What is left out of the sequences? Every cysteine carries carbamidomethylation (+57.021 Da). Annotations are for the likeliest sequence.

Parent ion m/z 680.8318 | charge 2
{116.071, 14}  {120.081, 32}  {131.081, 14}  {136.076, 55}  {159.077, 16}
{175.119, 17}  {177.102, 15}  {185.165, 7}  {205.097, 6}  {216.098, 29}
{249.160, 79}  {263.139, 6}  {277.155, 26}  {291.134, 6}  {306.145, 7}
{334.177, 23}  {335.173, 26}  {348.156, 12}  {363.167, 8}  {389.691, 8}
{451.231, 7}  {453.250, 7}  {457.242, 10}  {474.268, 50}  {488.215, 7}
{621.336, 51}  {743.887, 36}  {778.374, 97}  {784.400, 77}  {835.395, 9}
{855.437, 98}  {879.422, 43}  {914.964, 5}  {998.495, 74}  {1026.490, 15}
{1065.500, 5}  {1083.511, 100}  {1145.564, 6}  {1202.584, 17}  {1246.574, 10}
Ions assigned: 120.081 Imm-F | 131.081 a(2) | 136.076 Imm-Y | 159.077 b(2) | 175.119 y(1) | 177.102 internal GF-CO | 205.097 internal GF | 216.098 b(3) | 263.139 internal FE(me)-CO | 291.134 internal FE(me) | 335.173 a(4) | 348.156 internal GFE(me) | 363.167 b(4) | 457.242 y(4)-NH3 | 474.268 y(4) | 488.215 b(5)-H2O | 621.336 y(5) | 784.400 y(6) | 855.437 y(7) | 998.495 y(8) | 1145.564 y(9) | 1202.584 y(10)
Candidate peptides:
1. SAGFE(me)AYFPTTR, good, 90%
Error: +2.3 ppm
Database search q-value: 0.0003
Neutral mass: 1359.649 Da

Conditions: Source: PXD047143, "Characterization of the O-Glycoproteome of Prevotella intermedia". The sample was prepared from Prevotella intermedia ATCC 25611 = DSM 20706. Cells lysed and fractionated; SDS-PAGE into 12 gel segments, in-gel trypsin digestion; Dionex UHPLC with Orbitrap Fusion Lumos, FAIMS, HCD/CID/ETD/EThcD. The digestion used trypsin. Source instrument: Orbitrap Fusion Lumos.